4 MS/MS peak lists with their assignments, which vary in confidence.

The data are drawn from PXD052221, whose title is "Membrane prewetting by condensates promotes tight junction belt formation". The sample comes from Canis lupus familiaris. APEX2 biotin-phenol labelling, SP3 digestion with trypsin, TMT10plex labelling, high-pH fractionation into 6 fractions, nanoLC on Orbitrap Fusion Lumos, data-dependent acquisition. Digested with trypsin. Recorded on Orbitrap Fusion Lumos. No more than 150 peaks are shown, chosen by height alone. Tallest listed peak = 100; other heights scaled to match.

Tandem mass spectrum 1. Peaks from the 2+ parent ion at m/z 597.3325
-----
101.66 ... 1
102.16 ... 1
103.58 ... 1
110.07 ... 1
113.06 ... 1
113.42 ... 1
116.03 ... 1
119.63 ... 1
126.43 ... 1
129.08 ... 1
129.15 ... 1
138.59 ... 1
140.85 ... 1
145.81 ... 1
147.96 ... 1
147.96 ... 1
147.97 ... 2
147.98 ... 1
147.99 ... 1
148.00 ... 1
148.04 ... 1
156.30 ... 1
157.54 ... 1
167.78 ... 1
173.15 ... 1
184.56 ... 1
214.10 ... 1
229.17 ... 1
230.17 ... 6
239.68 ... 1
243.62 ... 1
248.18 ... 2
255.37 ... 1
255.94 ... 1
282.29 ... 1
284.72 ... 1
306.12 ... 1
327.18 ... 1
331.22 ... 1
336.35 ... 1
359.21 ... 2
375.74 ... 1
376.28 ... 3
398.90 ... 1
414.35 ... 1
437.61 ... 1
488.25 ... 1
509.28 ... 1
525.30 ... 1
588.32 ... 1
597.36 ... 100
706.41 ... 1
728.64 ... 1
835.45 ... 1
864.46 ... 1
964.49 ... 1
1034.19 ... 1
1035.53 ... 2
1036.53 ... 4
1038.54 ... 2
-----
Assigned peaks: none
Best candidate: unassigned

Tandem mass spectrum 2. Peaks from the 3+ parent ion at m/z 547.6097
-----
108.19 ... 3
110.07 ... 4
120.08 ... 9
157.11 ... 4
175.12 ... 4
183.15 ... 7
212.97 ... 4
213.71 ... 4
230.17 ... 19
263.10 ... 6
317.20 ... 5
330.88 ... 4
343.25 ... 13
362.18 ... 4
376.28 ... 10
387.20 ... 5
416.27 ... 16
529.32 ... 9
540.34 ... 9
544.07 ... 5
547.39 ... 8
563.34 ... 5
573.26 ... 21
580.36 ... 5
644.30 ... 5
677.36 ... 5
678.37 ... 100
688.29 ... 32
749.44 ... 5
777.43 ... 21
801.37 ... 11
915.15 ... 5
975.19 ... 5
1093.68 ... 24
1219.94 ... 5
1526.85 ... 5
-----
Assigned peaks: none
Best candidate: unknown

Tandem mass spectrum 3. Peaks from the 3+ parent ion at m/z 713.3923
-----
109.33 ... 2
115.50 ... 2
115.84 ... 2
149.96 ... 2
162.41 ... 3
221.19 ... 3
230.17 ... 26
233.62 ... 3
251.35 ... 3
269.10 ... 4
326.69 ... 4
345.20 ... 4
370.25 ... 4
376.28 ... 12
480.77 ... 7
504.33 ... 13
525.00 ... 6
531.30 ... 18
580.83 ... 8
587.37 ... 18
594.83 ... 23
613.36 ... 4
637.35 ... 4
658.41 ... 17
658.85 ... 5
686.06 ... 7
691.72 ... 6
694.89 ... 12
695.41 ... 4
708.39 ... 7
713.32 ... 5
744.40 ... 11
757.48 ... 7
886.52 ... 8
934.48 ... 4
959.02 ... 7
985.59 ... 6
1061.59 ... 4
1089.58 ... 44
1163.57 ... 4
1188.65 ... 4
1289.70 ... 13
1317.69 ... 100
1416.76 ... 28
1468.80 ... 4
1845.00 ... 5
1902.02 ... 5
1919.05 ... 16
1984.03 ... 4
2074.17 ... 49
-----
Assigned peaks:
376.28: y1
504.33: y2
345.20: b1
480.77: b4++
1089.58: b5
1188.65: b6
594.83: b6++
1317.69: b7
1416.76: b8
744.40: b9++
587.37: y3-CH4SO
658.41: y4-CH4SO
757.48: y5-CH4SO
886.52: y6-CH4SO
985.59: y7-CH4SO
1061.59: a5
1289.70: a7
230.17: intact tag
Best candidate: (tmt)-DK(tmt)EEEVEVAM(ox)QK(tmt)
Posterior probability: 0.99
PTMs: a TMT 6/10/11-plex tag on the N-terminus, a TMT 6/10/11-plex tag on K2, oxidation on M10 and a TMT 6/10/11-plex tag on K12; Formula: C83[13C]12H159N18[15N]3O31S; Matched intensity: 62%; Backbone bonds with an ion: 9 of 11; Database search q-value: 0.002

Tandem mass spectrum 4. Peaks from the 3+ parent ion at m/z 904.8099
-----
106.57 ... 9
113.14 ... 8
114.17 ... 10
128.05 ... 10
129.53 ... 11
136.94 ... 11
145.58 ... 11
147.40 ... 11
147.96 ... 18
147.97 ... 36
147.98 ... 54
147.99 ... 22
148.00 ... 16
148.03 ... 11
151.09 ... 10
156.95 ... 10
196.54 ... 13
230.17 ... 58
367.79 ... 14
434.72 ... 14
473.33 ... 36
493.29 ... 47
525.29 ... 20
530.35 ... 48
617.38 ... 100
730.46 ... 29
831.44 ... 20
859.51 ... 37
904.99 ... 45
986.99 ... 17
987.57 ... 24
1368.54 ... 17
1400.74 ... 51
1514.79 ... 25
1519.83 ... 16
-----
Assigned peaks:
473.33: y2
530.35: y3
617.38: y4
730.46: y5
859.51: y6
987.57: y7
525.29: b5++
1400.74: b9-CH4SO
1514.79: b10-CH4SO
230.17: intact tag
Best candidate: (tmt)-AM(ox)K(tmt)EDQATDNFQEISGPK(tmt)
Posterior probability: 0.90
PTMs: a TMT 6/10/11-plex tag on the N-terminus, oxidation on M2, a TMT 6/10/11-plex tag on K3 and a TMT 6/10/11-plex tag on K18; Formula: C108[13C]12H193N26[15N]3O39S; Matched intensity: 48%; Backbone bonds with an ion: 7 of 17; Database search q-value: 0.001